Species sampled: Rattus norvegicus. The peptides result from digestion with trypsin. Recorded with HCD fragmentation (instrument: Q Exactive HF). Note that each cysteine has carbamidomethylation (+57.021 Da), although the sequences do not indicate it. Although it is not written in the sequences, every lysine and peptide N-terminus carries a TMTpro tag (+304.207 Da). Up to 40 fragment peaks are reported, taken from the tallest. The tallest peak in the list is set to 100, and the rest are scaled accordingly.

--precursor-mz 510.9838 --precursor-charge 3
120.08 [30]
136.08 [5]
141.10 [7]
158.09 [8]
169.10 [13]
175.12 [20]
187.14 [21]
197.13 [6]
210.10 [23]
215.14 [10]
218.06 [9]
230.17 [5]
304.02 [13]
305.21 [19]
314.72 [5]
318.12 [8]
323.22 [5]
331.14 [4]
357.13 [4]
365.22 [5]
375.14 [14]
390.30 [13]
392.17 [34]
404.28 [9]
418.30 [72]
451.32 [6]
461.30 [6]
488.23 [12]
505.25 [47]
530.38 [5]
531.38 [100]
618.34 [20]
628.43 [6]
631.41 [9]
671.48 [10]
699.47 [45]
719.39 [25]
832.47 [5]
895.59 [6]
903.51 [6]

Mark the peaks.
{"141.10": "PA-CO internal", "158.09": "y1-NH3+", "169.10": "PA internal", "175.12": "y1+", "187.14": "IT-CO internal", "197.13": "IT-H2O internal", "215.14": "IT internal", "218.06": "GC internal", "305.21": "intact tag", "318.12": "y2-NH3+", "331.14": "LGC internal", "375.14": "y3-NH3+", "390.30": "a1+", "392.17": "y3+", "418.30": "b1+", "488.23": "y4-NH3+", "505.25": "y4+", "531.38": "b2+", "618.34": "y5+", "628.43": "b3+", "671.48": "a4+", "699.47": "b4+", "719.39": "y6+", "832.47": "y7+", "895.59": "b6-H2O+", "903.51": "y8+"}

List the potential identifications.
LLPAITILGCR, near certain, 99%

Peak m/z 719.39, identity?
m/z 719.39 is identified as y6+, representing the last 6 residues (TILGCR), charge 1+.